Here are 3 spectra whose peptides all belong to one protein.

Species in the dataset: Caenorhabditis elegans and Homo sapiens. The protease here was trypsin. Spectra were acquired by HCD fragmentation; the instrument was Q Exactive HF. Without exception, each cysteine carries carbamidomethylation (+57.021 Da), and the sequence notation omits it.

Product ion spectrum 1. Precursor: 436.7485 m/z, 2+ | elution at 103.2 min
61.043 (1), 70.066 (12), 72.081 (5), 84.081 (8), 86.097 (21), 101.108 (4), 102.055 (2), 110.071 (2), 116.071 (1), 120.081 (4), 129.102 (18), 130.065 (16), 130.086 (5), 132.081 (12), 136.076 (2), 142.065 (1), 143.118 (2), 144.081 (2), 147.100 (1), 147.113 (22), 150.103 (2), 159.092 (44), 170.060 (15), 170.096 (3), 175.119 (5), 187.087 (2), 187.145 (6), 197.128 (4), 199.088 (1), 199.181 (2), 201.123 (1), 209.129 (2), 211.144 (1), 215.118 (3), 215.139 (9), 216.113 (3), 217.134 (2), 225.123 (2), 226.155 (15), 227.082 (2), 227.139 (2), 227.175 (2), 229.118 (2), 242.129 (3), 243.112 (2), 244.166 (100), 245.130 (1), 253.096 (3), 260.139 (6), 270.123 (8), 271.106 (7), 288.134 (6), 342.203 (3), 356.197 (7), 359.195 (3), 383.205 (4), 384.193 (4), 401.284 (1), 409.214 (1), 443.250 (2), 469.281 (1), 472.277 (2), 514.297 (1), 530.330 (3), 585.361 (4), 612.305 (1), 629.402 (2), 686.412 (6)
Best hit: TIWIDPK (near certain, 98%)
Ion assignments: 70.07 is Imm-P, 84.08 is Imm-K-NH3, 86.10 is Imm-L/I, 101.11 is Imm-K, 129.10 is y1-H2O, 130.09 is y1-NH3, 147.11 is y1, 159.09 is Imm-W, 187.15 is a2, 197.13 is b2-H2O, 201.12 is internal ID-CO, 215.14 is b2, 226.16 is y2-H2O, 227.14 is y2-NH3, 229.12 is internal ID, 244.17 is y2, 359.20 is y3, 383.21 is b3-H2O, 472.28 is y4, 514.30 is b4

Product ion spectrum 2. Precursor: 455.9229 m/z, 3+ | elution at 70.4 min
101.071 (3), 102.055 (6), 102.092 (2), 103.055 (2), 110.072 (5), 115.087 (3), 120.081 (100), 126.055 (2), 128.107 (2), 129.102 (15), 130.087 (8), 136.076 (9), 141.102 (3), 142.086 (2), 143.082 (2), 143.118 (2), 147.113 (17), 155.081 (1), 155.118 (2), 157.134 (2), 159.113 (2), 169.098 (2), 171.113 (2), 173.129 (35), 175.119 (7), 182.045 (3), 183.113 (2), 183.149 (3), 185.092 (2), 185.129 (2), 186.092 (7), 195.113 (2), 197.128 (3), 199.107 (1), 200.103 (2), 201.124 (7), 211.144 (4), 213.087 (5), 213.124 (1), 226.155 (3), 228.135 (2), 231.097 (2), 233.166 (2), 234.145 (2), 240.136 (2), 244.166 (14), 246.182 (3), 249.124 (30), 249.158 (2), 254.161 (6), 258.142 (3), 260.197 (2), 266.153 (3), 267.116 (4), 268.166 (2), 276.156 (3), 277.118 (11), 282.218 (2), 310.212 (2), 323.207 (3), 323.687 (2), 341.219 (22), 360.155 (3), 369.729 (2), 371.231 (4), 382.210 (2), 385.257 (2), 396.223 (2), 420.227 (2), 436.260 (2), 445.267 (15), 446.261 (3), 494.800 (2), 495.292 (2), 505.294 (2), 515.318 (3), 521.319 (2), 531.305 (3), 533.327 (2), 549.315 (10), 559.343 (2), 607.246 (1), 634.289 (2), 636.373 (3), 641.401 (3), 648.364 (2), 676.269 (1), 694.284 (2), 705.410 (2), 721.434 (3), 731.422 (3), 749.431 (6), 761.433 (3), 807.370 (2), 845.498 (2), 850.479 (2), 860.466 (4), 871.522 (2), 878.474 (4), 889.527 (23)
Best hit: FETVPRPPTPPK (near certain, 99%)
Ion assignments: 102.06 is Imm-E, 120.08 is Imm-F, 129.10 is y1-H2O, 130.09 is y1-NH3, 147.11 is y1, 171.11 is y3++, 173.13 is internal TV-CO, 183.11 is internal TV-H2O, 195.11 is internal PP, 197.13 is internal VP, 199.11 is internal PT, 201.12 is internal TV, 213.09 is internal ET-H2O, 213.12 is y4-NH3++, 226.16 is y2-H2O, 231.10 is internal ET, 244.17 is y2, 249.12 is a2, 254.16 is internal PR, 277.12 is b2, 323.21 is y3-H2O, 341.22 is y3, 360.16 is b3-H2O, 436.26 is y8-H2O++, 445.27 is y8++, 494.80 is y9++, 549.32 is internal PRPPT, 636.37 is y6, 871.52 is y8-H2O, 889.53 is y8

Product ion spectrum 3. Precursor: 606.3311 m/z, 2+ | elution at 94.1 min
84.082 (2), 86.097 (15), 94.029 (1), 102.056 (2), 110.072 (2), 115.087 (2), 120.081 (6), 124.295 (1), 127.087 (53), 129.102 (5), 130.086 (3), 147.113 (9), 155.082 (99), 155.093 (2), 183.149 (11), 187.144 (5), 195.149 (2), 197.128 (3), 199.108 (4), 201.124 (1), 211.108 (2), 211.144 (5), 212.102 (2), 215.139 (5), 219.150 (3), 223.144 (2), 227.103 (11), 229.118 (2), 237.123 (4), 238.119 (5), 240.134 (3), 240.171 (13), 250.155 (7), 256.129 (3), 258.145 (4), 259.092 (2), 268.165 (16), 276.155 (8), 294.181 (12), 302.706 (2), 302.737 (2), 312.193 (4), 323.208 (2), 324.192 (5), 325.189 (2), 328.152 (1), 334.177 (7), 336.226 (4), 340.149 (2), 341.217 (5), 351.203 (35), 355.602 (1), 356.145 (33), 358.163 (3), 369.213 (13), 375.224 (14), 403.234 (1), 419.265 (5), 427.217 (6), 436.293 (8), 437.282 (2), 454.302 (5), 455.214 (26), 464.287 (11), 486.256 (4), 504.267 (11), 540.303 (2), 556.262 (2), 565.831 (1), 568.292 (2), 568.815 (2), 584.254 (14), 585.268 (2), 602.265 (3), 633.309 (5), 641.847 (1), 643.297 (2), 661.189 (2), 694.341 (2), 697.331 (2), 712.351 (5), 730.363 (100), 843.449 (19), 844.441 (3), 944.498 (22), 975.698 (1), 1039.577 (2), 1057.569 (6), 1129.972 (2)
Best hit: GPLTIPEEVEK (near certain, 99%)
Ion assignments: 84.08 is Imm-K-NH3, 86.10 is Imm-L/I, 102.06 is Imm-E, 127.09 is a2, 129.10 is y1-H2O, 130.09 is y1-NH3, 147.11 is y1, 155.08 is b2, 183.15 is internal PL-CO, 187.14 is internal LT-CO, 197.13 is internal LT-H2O, 199.11 is internal PE-CO, 201.12 is internal EV-CO, 211.11 is internal EV-H2O, 211.14 is internal PL, 215.14 is internal LT, 227.10 is internal PE, 229.12 is internal EV, 240.17 is a3, 250.16 is b3-H2O, 258.15 is y2-H2O, 259.09 is internal EE, 268.17 is b3, 276.16 is y2, 294.18 is internal PLT-H2O, 312.19 is internal PLT, 340.15 is internal EEV-H2O, 341.22 is a4, 351.20 is b4-H2O, 356.15 is internal PEE, 358.16 is internal EEV, 369.21 is b4, 375.22 is y3, 455.21 is internal PEEV, 464.29 is b5-H2O, 486.26 is y4-H2O, 504.27 is y4, 568.82 is y10-H2O++, 584.25 is internal PEEVE, 633.31 is y5, 712.35 is y6-H2O, 730.36 is y6, 843.45 is y7, 944.50 is y8, 1039.58 is y9-H2O, 1057.57 is y9

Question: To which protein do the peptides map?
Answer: Reticulon-like protein (ret-1, G5EDI2, Caenorhabditis elegans).